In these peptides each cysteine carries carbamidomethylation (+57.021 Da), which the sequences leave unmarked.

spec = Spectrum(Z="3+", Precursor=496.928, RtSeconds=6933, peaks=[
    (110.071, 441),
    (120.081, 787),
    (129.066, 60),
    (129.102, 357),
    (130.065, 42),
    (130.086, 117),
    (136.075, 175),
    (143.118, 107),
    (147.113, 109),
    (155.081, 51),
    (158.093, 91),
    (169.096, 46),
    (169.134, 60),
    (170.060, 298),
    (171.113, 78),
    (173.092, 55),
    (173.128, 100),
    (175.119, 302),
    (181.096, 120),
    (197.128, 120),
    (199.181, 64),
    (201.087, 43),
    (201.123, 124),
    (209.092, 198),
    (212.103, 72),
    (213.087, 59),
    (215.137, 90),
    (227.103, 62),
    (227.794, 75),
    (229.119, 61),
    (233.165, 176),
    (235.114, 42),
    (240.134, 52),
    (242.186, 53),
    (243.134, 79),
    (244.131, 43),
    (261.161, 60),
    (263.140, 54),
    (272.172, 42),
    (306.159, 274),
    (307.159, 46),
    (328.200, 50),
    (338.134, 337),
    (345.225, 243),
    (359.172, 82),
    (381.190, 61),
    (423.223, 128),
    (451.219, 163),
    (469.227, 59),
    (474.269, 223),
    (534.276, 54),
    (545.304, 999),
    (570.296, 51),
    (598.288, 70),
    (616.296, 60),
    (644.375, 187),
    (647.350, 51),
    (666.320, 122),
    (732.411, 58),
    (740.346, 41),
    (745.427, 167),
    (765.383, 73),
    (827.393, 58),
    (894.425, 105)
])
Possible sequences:
1) EPELFQTVAEGLR [very strong]
Chemical formula: C66H105N17O22
Explained intensity: 56%
Protein match: EH domain-containing protein 1 (Ehd1, Q9WVK4)
Position in protein: 14-26
Protein's organism: Mus musculus
Measured neutral mass: 1487.762 Da
Peak labels: 120.081 (immonium F), 143.118 (int VA-CO), 158.093 (y1-NH3), 171.113 (int VA), 173.092 (int AE-CO), 173.128 (int TV-CO), 175.119 (y1), 201.087 (int AE), 201.123 (int TV), 209.092 (b2-H2O), 227.103 (b2), 233.165 (int LF-CO), 243.134 (int EL), 261.161 (int LF), 328.200 (y3-NH3), 338.134 (b3-H2O), 345.225 (y3), 451.219 (b4-H2O), 469.227 (b4), 474.269 (y4), 545.304 (y5), 598.288 (b5-H2O), 616.296 (b5), 644.375 (y6), 745.427 (y7), 827.393 (b7-H2O)

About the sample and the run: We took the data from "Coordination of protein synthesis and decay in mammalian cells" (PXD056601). The specimen is from Mus musculus. Cleaved with trypsin. Acquisition: HCD on Orbitrap Exploris 480.